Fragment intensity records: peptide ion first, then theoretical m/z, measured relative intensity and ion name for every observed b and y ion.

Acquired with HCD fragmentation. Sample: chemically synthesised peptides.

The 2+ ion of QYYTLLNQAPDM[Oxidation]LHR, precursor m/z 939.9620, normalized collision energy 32
```text
    175.119 | 43 = y1
    292.129 | 51 = b2
    312.178 | 20 = y2
    425.262 | 11 = y3
    455.193 | 38 = b3
    556.240 | 27 = b4
    572.297 | 26 = y4
    669.324 | 15 = b5
    687.324 | 7 = y5
    784.377 | 100 = y6
    855.414 | 62 = y7
    983.473 | 31 = y8
    1097.516 | 76 = y9
    1210.600 | 55 = y10
    1323.684 | 24 = y11
    1424.731 | 16 = y12
```

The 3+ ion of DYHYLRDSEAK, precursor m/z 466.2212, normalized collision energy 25
```text
    147.113 | 12 = y1
    218.150 | 38 = y2
    279.098 | 5 = b2
    353.180 | 2 = y6++
    409.722 | 7 = y7++
    416.156 | 15 = b3
    424.706 | 3 = b6++
    434.225 | 4 = y4
    482.220 | 4 = b7++
    491.254 | 48 = y8++
    525.736 | 5 = b8++
    549.251 | 2 = y5
    559.783 | 100 = y9++
    579.220 | 3 = b4
    590.257 | 57 = b9++
    625.775 | 21 = b10++
    641.315 | 2 = y10++
    692.304 | 1 = b5
    705.353 | 1 = y6
    818.437 | 2 = y7
    981.500 | 1 = y8
    1050.464 | 1 = b8
    1179.506 | 1 = b9
```

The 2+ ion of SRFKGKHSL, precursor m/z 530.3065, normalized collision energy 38
```text
    110.071 | 74 = imm. H
    132.102 | 30 = y1
    356.193 | 32 = y3
    421.243 | 32 = b7++
    464.759 | 55 = b8++
    576.325 | 20 = b5
    704.420 | 100 = b6
```

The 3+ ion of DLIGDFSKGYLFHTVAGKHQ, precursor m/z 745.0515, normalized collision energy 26
```text
    147.076 | 50 = y1
    229.118 | 68 = b2
    284.135 | 45 = y2
    342.202 | 22 = b3
    399.224 | 3 = b4
    412.230 | 3 = y3
    439.236 | 24 = y8++
    469.252 | 11 = y4
    512.770 | 9 = y9++
    514.251 | 6 = b5
    540.289 | 22 = y5
    569.312 | 3 = y10++
    605.311 | 2 = b11++
    639.357 | 22 = y6
    661.319 | 5 = b6
    679.354 | 13 = y12++
    740.405 | 39 = y7
    743.402 | 7 = y13++
    747.375 | 19 = b13++
    786.918 | 15 = y14++
    797.899 | 21 = b14++
    847.433 | 7 = b15++
    860.452 | 27 = y15++
    876.446 | 2 = b8
    877.464 | 12 = y8
    882.951 | 8 = b16++
    917.965 | 15 = y16++
    933.468 | 2 = b9
    946.476 | 100 = y17++
    975.510 | 23 = b18++
    1003.018 | 28 = y18++
    1024.532 | 2 = y9
    1044.039 | 7 = b19++
    1096.531 | 3 = b10
    1209.615 | 4 = b11
    1356.683 | 4 = b12
    1357.701 | 4 = y12
```

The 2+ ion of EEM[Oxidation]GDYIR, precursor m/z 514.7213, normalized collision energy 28
```text
    175.119 | 29 = y1
    259.092 | 6 = b2
    288.203 | 19 = y2
    385.679 | 40 = y6++
    406.128 | 2 = b3
    450.200 | 3 = y7++
    451.266 | 43 = y3
    566.293 | 18 = y4
    623.315 | 100 = y5
    770.350 | 26 = y6
    899.393 | 1 = y7
```

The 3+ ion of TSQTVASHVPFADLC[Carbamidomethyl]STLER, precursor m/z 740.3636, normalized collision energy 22
```text
    175.119 | 13 = y1
    304.162 | 10 = y2
    383.182 | 10 = y6++
    406.698 | 6 = b8++
    417.246 | 11 = y3
    439.724 | 14 = y7++
    497.237 | 16 = y8++
    504.759 | 16 = b10++
    517.262 | 9 = b5
    518.293 | 13 = y4
    532.756 | 6 = y9++
    578.293 | 18 = b11++
    588.299 | 6 = b6
    605.325 | 56 = y5
    613.812 | 18 = b12++
    654.816 | 82 = y11++
    671.325 | 68 = b13++
    675.331 | 10 = b7
    704.350 | 9 = y12++
    727.867 | 21 = b14++
    765.356 | 100 = y6
    807.883 | 9 = b15++
    812.390 | 9 = b8
    816.396 | 20 = y14++
    851.914 | 63 = y15++
    878.440 | 24 = y7
    901.449 | 63 = y16++
    911.458 | 54 = b9
    951.973 | 33 = y17++
    993.467 | 35 = y8
    1064.504 | 18 = y9
    1226.616 | 10 = b12
    1308.625 | 23 = y11
    1341.643 | 11 = b13
```

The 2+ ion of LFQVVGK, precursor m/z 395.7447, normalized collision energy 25
```text
    147.113 | 5 = y1
    204.134 | 29 = y2
    261.160 | 26 = b2
    265.668 | 1 = y5++
    303.203 | 37 = y3
    339.203 | 9 = y6++
    389.218 | 10 = b3
    402.271 | 32 = y4
    488.287 | 4 = b4
    530.330 | 100 = y5
    587.355 | 1 = b5
    644.377 | 1 = b6
    677.398 | 74 = y6
```

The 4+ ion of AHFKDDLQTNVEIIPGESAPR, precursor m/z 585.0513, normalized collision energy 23
```text
    209.103 | 2 = b2
    272.172 | 1 = y2
    343.209 | 1 = y3
    356.172 | 1 = b3
    357.182 | 100 = y7++
    413.725 | 3 = y8++
    423.879 | 1 = b11+++
    430.241 | 4 = y4
    466.893 | 3 = b12+++
    484.267 | 1 = b4
    504.588 | 1 = b13+++
    528.759 | 1 = b9++
    542.282 | 1 = b14+++
    559.283 | 4 = y5
    599.294 | 1 = b5
    616.305 | 9 = y6
    635.315 | 9 = b11++
    699.836 | 64 = b12++
    713.358 | 70 = y7
    756.378 | 63 = b13++
    812.920 | 14 = b14++
    826.442 | 1 = y8
    827.405 | 1 = b7
    955.463 | 1 = b8
    1056.511 | 1 = b9
    1068.568 | 1 = y10
    1170.554 | 1 = b10
    1398.665 | 1 = b12
```

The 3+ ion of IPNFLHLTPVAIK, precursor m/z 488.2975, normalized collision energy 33
```text
    147.113 | 54 = y1
    211.144 | 7 = b2
    260.197 | 37 = y2
    264.181 | 11 = y5++
    314.705 | 2 = y6++
    325.187 | 2 = b3
    331.234 | 26 = y3
    361.703 | 17 = b6++
    418.245 | 2 = b7++
    430.302 | 5 = y4
    439.777 | 18 = y8++
    468.769 | 3 = b8++
    472.255 | 19 = b4
    517.295 | 3 = b9++
    527.355 | 62 = y5
    566.829 | 1 = b10++
    569.853 | 15 = y10++
    585.340 | 4 = b5
    602.348 | 2 = b11++
    626.874 | 37 = y11++
    628.403 | 37 = y6
    675.401 | 100 = y12++
    722.398 | 24 = b6
    741.487 | 28 = y7
    835.482 | 1 = b7
    878.546 | 35 = y8
    936.530 | 3 = b8
    991.630 | 10 = y9
    1138.698 | 5 = y10
    1203.688 | 10 = b11
```

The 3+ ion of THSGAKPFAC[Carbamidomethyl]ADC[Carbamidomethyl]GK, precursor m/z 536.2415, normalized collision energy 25
```text
    147.113 | 1 = y1
    204.134 | 1 = y2
    239.114 | 39 = b2
    291.653 | 1 = b6++
    326.146 | 4 = b3
    340.180 | 1 = b7++
    355.633 | 1 = y6++
    364.165 | 9 = y3
    383.167 | 1 = b4
    391.152 | 1 = y7++
    413.714 | 3 = b8++
    449.233 | 3 = b9++
    454.204 | 2 = b5
    479.192 | 1 = y4
    513.213 | 8 = y9++
    529.248 | 2 = b10++
    550.229 | 3 = y5
    564.766 | 1 = b11++
    577.260 | 2 = y10++
    582.299 | 2 = b6
    612.779 | 1 = y11++
    622.280 | 6 = b12++
    641.289 | 13 = y12++
    684.805 | 100 = y13++
    702.295 | 1 = b13++
    710.260 | 5 = y6
    730.806 | 1 = b14++
    753.335 | 1 = y14++
    781.297 | 5 = y7
    826.421 | 1 = b8
    897.458 | 1 = b9
    928.365 | 2 = y8
    1025.418 | 10 = y9
```

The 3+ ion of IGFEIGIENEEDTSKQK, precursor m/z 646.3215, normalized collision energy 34
```text
    147.113 | 31 = y1
    171.113 | 80 = b2
    275.171 | 29 = y2
    318.181 | 33 = b3
    353.690 | 3 = y6++
    403.266 | 22 = y3
    447.224 | 53 = b4
    482.733 | 5 = y8++
    490.298 | 33 = y4
    539.754 | 18 = y9++
    591.346 | 59 = y5
    604.276 | 35 = y10++
    617.329 | 15 = b6
    660.818 | 18 = y11++
    689.328 | 100 = y12++
    706.373 | 47 = y6
    730.413 | 3 = b7
    745.870 | 65 = y13++
    810.392 | 17 = y14++
    835.416 | 55 = y7
    883.926 | 7 = y15++
    912.437 | 25 = y16++
    964.458 | 33 = y8
    1078.501 | 65 = y9
    1207.544 | 72 = y10
    1320.628 | 14 = y11
    1377.649 | 58 = y12
    1490.733 | 10 = y13
```

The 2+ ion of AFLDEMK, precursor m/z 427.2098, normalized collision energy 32
```text
    147.113 | 28 = y1
    219.113 | 28 = b2
    278.153 | 53 = y2
    318.157 | 1 = y5++
    332.197 | 1 = b3
    391.691 | 1 = y6++
    407.196 | 20 = y3
    447.224 | 1 = b4
    522.223 | 51 = y4
    635.307 | 100 = y5
    782.375 | 15 = y6
```

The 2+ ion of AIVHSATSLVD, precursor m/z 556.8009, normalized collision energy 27
```text
    134.045 | 29 = y1
    185.128 | 4 = b2
    233.113 | 61 = y2
    384.206 | 9 = b8++
    421.256 | 6 = b4
    433.229 | 5 = y4
    440.748 | 25 = b9++
    490.282 | 16 = b10++
    508.288 | 8 = b5
    579.325 | 8 = b6
    680.373 | 14 = b7
    767.405 | 51 = b8
    880.489 | 100 = b9
    979.557 | 8 = b10
```

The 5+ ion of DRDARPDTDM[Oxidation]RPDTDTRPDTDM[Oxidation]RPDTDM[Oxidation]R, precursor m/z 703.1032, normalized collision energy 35
```text
    175.119 | 16 = y1
    272.135 | 8 = b2
    307.654 | 8 = b5++
    322.154 | 100 = y2
    387.162 | 32 = b3
    413.694 | 24 = b7++
    464.218 | 10 = b8++
    519.895 | 9 = b13+++
    521.731 | 50 = b9++
    527.226 | 74 = y8++
    538.229 | 11 = y4
    580.254 | 65 = y14+++
    591.920 | 11 = b15+++
    635.264 | 16 = y10++
    652.279 | 13 = y16+++
    748.330 | 12 = b19+++
    820.354 | 22 = b21+++
    826.380 | 16 = b7
    829.863 | 21 = b14++
    869.366 | 13 = b22+++
    887.376 | 33 = b15++
    1042.449 | 20 = y26+++
    1042.455 | 20 = b9
```